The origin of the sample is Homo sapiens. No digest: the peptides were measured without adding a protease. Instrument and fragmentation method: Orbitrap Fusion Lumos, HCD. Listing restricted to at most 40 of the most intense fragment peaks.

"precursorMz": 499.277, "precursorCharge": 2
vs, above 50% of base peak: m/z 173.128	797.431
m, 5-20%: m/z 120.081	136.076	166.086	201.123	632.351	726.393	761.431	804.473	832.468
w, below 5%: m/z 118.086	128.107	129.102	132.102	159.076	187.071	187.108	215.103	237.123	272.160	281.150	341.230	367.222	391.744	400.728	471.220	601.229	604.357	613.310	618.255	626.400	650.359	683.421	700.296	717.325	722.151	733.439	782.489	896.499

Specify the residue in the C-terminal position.
F (phenylalanine).

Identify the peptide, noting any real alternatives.
TVALRGYAF
Certainty: almost certain, 99%

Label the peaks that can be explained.
y1: 166.086
y2: 237.123
y5: 613.310
y6: 726.393
y7: 797.431
y8: 896.499
b2: 201.123
b3: 272.160
b7: 761.431
b8: 832.468
a2: 173.128
a7: 733.439
a8: 804.473
ALR internal: 341.230
Imm-F: 120.081
Imm-Y: 136.076